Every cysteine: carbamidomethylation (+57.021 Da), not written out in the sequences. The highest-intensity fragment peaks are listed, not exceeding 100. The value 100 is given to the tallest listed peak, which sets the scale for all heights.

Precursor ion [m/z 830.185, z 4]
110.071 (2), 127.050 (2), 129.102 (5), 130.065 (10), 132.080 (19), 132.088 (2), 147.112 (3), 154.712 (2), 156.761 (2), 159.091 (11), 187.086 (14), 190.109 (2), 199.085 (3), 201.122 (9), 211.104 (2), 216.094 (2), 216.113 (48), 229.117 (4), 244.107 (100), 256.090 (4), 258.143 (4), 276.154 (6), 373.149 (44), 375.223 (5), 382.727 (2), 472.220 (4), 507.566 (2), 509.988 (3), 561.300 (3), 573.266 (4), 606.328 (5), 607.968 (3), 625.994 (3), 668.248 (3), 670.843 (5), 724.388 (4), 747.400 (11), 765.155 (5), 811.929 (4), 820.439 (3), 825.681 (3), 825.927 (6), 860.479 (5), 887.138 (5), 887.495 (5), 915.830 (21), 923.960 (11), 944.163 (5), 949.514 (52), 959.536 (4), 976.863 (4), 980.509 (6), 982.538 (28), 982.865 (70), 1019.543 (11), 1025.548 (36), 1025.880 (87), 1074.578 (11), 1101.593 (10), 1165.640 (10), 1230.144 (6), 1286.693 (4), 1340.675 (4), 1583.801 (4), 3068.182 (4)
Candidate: GWEVTSTVEKIKIYTLEEHDVLSVWVEK (prob. 0.99)
Theoretical neutral mass: 3316.7231 Da; Explained intensity: 79%; Cleavages seen: 15 of 27; From protein: Acetyl-coenzyme A thioesterase (ACOT12, Q8WYK0); Residues: 367-394; Species: Homo sapiens; Measured neutral mass: 3316.711 Da
Ions assigned:
110.071  immonium H
129.102  y1-H2O
147.112  y1
159.091  immonium W
201.122  int VT
216.113  a2
229.117  int EV
244.107  b2
258.143  y2-H2O
276.154  y2
373.149  b3
375.223  y3
472.220  b4
561.300  y4
573.266  b5
606.328  y10 2+
670.843  y11 2+
747.400  y6
825.681  p-H2O 4+
825.927  p-NH3 4+
860.479  y7
915.830  y23 3+
923.960  y15 2+
949.514  y24 3+
980.509  y16 2+
982.538  y25 3+
982.865  y25 3+ isotope
1025.548  y26 3+
1025.880  y26 3+ isotope
1074.578  y9
1340.675  y11

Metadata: Source species: Homo sapiens. enzyme=trypsin. Spectra were acquired by HCD fragmentation.